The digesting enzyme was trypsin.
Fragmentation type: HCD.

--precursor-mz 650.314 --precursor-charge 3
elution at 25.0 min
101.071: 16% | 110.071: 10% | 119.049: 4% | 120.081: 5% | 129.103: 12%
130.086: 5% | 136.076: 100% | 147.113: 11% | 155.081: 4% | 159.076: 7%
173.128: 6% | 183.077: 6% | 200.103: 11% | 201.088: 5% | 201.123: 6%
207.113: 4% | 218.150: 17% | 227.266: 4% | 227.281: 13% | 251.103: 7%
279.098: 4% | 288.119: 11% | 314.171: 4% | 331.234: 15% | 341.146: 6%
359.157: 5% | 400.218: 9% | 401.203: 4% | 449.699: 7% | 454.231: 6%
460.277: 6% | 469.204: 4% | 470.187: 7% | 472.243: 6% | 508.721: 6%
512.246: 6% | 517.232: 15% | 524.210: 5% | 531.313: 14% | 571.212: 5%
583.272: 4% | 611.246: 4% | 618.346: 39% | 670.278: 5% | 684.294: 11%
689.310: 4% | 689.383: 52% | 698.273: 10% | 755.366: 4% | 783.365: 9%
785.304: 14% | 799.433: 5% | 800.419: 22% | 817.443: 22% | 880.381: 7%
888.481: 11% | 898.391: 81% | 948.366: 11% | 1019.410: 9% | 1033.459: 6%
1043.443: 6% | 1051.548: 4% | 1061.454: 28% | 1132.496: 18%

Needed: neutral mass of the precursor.
Evaluating 3 × (m/z − 1.00728) gives 1947.920 Da.

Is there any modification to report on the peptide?
No modifications to list.

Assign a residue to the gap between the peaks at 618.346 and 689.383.
The gap comes to 71.037. The residue that fits is alanine (A), residue mass 71.037.

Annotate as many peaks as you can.
147.113 [y1], 218.150 [y2], 331.234 [y3], 460.277 [y4], 531.313 [y5], 618.346 [y6], 689.383 [y7], 817.443 [y8], 888.481 [y9], 1051.548 [y10], 201.123 [b2], 512.246 [b5], 684.294 [b7], 783.365 [b8], 898.391 [b9], 449.699 [b9^2+], 1061.454 [b10], 1132.496 [b11], 129.103 [y1-18], 130.086 [y1-17], 799.433 [y8-18], 800.419 [y8-17], 400.218 [y8-18^2+], 880.381 [b9-18], 1043.443 [b10-18], 173.128 [a2], 755.366 [a8], 1033.459 [a10], 159.076 [internal AS], 183.077 [internal AE-18], 200.103 [internal AQ], 201.088 [internal AE], 251.103 [internal DY-28], 279.098 [internal DY], 288.119 [internal SAE], 314.171 [internal AEL], 359.157 [internal ASAE], 401.203 [internal SAEL], 101.071 [imm(Q)], 110.071 [imm(H)], 136.076 [imm(Y)]

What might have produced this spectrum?
ISSSHGDVDYAQASAELAK
Confidence in the match: 99%

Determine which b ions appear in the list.
b2, b5, b7, b8, b9, b10 and b11.